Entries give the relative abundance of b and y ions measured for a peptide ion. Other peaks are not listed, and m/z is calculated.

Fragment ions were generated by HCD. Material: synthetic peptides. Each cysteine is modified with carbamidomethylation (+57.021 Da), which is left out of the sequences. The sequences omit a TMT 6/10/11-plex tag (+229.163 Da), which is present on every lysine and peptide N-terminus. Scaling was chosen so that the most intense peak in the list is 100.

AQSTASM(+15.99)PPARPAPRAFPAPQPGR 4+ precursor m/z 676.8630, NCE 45
165.100 : 6 "y3^2"
175.119 : 71 "y1"
232.140 : 5 "y2"
277.656 : 14 "y5^2"
301.207 : 47 "b1"
313.174 : 15 "y6^2"
329.193 : 55 "y3"
361.701 : 5 "y7^2"
429.266 : 48 "b2"
457.252 : 6 "y4"
516.298 : 34 "b3"
530.299 : 5 "y15^3"
554.305 : 77 "y5"
562.650 : 14 "y16^3"
588.984 : 3 "b15^3"
595.001 : 26 "y17^3"
597.331 : 10 "y11^2"
617.346 : 52 "b4"
625.342 : 25 "y6"
632.849 : 3 "y12^2"
681.375 : 54 "y13^2"
688.383 : 54 "b5"
696.702 : 12 "y20^3"
717.716 : 3 "b19^3"
722.394 : 100 "y7"
756.396 : 8 "b13^2"
759.426 : 6 "y14^2"
775.415 : 54 "b6"
843.471 : 13 "y16^2"
869.463 : 27 "y8"
891.997 : 7 "y17^2"
922.450 : 9 "b7"
940.500 : 26 "y9"
992.025 : 5 "b17^2"
1044.550 : 6 "y20^2"

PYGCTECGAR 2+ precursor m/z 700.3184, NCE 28
246.156 : 5 "y2"
303.178 : 9 "y3"
463.208 : 89 "y4"
490.286 : 40 "b2"
547.308 : 23 "b3"
592.251 : 10 "y5"
693.298 : 19 "y6"
707.338 : 35 "b4"
808.386 : 32 "b5"
853.329 : 18 "y7"
910.351 : 63 "y8"
937.429 : 100 "b6"
1073.414 : 49 "y9"
1097.459 : 30 "b7"
1154.481 : 42 "b8"
1225.518 : 73 "b9"

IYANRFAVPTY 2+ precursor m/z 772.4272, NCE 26
182.081 : 2 "y1"
283.129 : 8 "y2"
343.254 : 26 "b1"
380.182 : 85 "y3"
424.253 : 6 "b5^2"
479.250 : 6 "y4"
497.787 : 4 "b6^2"
506.318 : 8 "b2"
533.306 : 12 "b7^2"
577.355 : 3 "b3"
582.840 : 62 "b8^2"
631.366 : 16 "b9^2"
681.890 : 31 "b10^2"
691.398 : 22 "b4"
847.499 : 4 "b5"
853.457 : 3 "y7"
967.500 : 6 "y8"
1038.537 : 11 "y9"
1065.604 : 10 "b7"
1164.673 : 100 "b8"
1201.600 : 52 "y10"

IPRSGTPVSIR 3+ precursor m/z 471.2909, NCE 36
175.119 : 98 "y1"
286.182 : 36 "y5^2"
288.203 : 8 "y2"
298.708 : 28 "b3^2"
336.706 : 2 "y6^2"
342.224 : 4 "b4^2"
343.254 : 66 "b1"
370.734 : 5 "b5^2"
375.235 : 30 "y3"
421.258 : 41 "b6^2"
440.307 : 2 "b2"
469.785 : 6 "b7^2"
474.303 : 25 "y4"
486.783 : 1 "y9^2"
519.319 : 37 "b8^2"
535.309 : 46 "y10^2"
562.835 : 85 "b9^2"
571.356 : 100 "y5"
619.377 : 22 "b10^2"
672.404 : 7 "y6"
729.425 : 15 "y7"
816.457 : 31 "y8"
841.509 : 3 "b6"
1037.630 : 2 "b8"
1124.662 : 10 "b9"